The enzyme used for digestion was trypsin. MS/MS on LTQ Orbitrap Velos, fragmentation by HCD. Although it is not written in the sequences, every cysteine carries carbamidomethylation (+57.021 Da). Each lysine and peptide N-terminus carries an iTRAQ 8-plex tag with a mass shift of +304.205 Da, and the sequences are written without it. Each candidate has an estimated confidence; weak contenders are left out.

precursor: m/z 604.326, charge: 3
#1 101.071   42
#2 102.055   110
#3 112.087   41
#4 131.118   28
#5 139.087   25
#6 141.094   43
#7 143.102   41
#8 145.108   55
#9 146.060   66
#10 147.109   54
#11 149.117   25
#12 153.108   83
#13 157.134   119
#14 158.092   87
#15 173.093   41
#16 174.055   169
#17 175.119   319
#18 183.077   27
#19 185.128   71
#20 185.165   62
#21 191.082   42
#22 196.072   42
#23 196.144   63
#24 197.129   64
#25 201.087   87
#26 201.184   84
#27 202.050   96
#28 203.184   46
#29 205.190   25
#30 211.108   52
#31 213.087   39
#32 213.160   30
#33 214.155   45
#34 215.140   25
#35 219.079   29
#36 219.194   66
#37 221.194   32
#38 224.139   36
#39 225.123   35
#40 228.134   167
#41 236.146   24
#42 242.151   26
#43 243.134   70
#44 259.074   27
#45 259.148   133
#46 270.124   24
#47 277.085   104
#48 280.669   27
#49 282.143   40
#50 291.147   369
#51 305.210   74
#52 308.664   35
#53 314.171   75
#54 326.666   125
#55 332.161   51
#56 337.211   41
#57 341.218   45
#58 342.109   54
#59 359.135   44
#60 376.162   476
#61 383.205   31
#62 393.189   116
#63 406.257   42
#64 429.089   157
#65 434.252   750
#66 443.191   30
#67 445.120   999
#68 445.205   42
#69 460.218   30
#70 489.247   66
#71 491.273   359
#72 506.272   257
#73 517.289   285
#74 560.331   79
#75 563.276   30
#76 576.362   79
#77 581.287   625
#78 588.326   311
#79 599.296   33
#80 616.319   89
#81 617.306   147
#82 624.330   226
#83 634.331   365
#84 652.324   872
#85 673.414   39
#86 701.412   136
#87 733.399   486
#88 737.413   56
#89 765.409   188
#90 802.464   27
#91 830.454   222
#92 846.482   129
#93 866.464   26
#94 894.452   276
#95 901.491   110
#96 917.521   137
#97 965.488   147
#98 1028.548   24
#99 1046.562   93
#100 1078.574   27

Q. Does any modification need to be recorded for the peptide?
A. Yes. Modification entry: oxidation on M2 and dioxidation on W11.

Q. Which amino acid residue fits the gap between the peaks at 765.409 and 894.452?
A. The observed gap, 129.043, agrees with the residue mass of glutamate (E), 129.043.

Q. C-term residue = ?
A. It is arginine (R).

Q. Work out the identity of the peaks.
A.
101.071  immonium Q
102.055  immonium E
112.087  immonium R-NH3
157.134  internal AL-CO
158.092  y1-NH3
173.093  internal EA-CO
175.119  y1
183.077  internal EA-H2O
185.128  internal AL
185.165  internal IV-CO
191.082  internal M[+15.9949]A-CO
201.087  internal EA
213.160  internal IV
214.155  internal QL-CO
215.140  internal LE-CO
219.079  internal M[+15.9949]A
225.123  internal LE-H2O
228.134  internal VQ
242.151  internal QL
243.134  internal LE
305.210  whole tag
314.171  internal ALE
332.161  internal LW[+31.9898]
341.218  internal IVQ
376.162  y2-NH3
393.189  y2
406.257  a1
434.252  b1
460.218  internal QLW[+31.9898]
489.247  y3-NH3
506.272  y3
517.289  b2-CH4SO
563.276  b2-H2O
581.287  b2
588.326  b3-CH4SO
616.319  y4-H2O
617.306  y4-NH3
624.330  a3
634.331  y4
652.324  b3
701.412  b4-CH4SO
733.399  y5
737.413  a4
765.409  b4
830.454  b5-CH4SO
846.482  y6
866.464  a5
894.452  b5
901.491  b6-CH4SO
917.521  y7
965.488  b6
1028.548  y8-H2O
1046.562  y8
1078.574  b7

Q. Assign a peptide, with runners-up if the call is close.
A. EM[+15.9949]ALEAIVQLW[+31.9898]R - highly likely

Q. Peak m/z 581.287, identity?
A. For m/z 581.287, the assignment is b2: the first 2 residues (EM), charge 1+.

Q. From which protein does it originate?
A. Golgi brefeldin A resistant guanine nucleotide exchange factor 1 (Gbf1, F1M8X9, Rattus norvegicus), residues 520 to 531.

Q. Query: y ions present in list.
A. y1, y2, y3, y4, y5, y6, y7 and y8.

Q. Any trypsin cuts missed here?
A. No missed cleavages.